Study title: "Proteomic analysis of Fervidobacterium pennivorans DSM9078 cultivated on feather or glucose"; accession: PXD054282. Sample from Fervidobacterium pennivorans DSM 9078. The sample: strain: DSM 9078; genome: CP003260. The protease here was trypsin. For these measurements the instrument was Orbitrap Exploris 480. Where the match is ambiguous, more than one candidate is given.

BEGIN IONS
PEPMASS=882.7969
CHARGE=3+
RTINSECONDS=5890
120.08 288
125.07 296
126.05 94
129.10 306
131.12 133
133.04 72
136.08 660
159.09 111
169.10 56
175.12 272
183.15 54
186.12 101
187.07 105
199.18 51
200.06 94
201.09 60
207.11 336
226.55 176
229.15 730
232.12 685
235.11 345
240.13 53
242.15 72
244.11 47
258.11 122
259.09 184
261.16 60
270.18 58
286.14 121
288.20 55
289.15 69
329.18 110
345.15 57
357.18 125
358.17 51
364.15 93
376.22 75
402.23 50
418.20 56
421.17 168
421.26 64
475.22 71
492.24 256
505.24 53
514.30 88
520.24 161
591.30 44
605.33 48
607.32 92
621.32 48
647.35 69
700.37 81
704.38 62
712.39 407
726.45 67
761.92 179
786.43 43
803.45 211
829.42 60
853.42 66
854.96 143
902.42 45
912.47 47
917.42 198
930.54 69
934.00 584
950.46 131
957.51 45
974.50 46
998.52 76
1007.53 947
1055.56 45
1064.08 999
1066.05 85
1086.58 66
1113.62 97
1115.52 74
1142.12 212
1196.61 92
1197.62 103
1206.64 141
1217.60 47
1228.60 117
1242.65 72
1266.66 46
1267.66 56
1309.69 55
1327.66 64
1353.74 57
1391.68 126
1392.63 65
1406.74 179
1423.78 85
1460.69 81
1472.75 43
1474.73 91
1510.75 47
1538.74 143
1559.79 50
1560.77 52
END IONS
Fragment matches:
- y1 +R, 175.12
- y3 +FV, 421.26
- y5 +PE, 647.35
- y6 +R, 803.45
- y6(2+), 402.23
- y10(2+), 607.32
- y12 +PL, 1423.78
- y12(2+), 712.39
- y13(2+) +V, 761.92
- y14(2+) +W, 854.96
- y16(2+) +TG, 934.00
- y17(2+) +F, 1007.53
- y18(2+) +I, 1064.08
- y19(2+) +V, 1113.62
- y20(2+) +G, 1142.12
- y21(2+) +E, 1206.64
- b2 +YA, 235.11
- b3 +E, 364.15
- b4 +G, 421.17
- b5 +V, 520.24
- y6-17, 786.43
- y8-17, 998.52
- y10-17, 1196.61
- y11-17, 1309.69
- y12-17, 1406.74
- y18-17(2+), 1055.56
- a2, 207.11
- a5, 492.24
- internal EG, 187.07
- internal AE, 201.09
- internal GW, 244.11
- internal AEG, 258.11
- internal IF, 261.16
- internal GVI, 270.18
- internal EGV, 286.14
- internal TGW, 345.15
- internal AEGV, 357.18
- internal PLPTPD, 621.32
- imm. F, 120.08
- imm. Y, 136.08
- imm. W, 159.09
- y10-17 iso1, 1197.62
Ranking:
  YAEGVIFTGWVPLPTPDRPEFVR: 99%
Modifications: none
Chemical formula: C126H184N30O33
Monoisotopic mass: 2645.3642 Da
Share of listed intensity explained: 58%
Backbone bonds with an ion: 14 of 22
Protein: Amino acid/amide ABC transporter substrate-binding protein, HAAT family (Ferpe_0633, H9UB69)
Protein positions: 266-288
Order not fixed by the main ion series: Y1-A2, T8-G9, P12-L13, P14-D17, P19-E20, F21-V22